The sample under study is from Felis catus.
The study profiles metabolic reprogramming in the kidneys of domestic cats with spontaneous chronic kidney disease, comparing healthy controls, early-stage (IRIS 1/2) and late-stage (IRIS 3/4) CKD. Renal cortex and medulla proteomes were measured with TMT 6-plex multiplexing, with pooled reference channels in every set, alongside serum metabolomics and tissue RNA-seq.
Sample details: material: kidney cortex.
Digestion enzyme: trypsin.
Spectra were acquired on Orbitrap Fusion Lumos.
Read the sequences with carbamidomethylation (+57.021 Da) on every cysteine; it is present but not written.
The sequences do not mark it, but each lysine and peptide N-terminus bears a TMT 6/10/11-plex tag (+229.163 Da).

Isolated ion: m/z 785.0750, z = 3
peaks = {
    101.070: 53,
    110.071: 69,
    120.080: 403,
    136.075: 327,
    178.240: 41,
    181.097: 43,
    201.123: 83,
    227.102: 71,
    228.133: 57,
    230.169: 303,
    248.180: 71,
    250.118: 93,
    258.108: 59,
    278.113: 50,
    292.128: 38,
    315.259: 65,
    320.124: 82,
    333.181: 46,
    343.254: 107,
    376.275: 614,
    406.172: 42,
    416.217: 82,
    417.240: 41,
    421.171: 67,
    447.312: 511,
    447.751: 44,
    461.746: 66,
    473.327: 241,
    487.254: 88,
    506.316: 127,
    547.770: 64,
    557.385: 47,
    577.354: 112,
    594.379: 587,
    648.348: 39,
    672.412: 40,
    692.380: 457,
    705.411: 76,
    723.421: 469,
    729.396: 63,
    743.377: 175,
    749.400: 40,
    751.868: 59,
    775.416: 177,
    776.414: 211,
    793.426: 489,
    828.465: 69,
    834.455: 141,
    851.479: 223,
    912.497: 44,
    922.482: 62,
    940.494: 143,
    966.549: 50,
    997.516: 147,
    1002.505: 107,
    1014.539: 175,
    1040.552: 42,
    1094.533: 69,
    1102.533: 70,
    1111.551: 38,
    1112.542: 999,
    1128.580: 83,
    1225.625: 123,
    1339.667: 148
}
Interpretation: IYADTFGDINYQEFAK
ID confidence: 99%
Formula: C104[13C]8H163N21[15N]2O32
Matched intensity: 79%
Cleavages seen: 15 of 15
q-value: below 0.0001
Organism: Felis catus
Observed mass: 2352.203 Da
Peak assignments:
  101.070 immonium Q
  120.080 immonium F
  136.075 immonium Y
  228.133 internal IN
  230.169 whole tag
  250.118 internal NY-CO
  258.108 internal QE
  278.113 internal NY
  292.128 internal YQ
  315.259 a1
  320.124 internal FGD
  343.254 b1
  376.275 y1
  406.172 internal NYQ
  417.240 y5-H2O^2+
  421.171 internal YQE
  447.312 y2
  506.316 b2
  577.354 b3
  594.379 y3
  692.380 b4
  705.411 y4-H2O
  723.421 y4
  775.416 b5-H2O
  793.426 b5
  834.455 y5-NH3
  851.479 y5
  912.497 a6
  922.482 b6-H2O
  940.494 b6
  997.516 b7
  1014.539 y6
  1094.533 b8-H2O
  1111.551 y7-NH3
  1112.542 b8
  1128.580 y7
  1225.625 b9
  1339.667 b10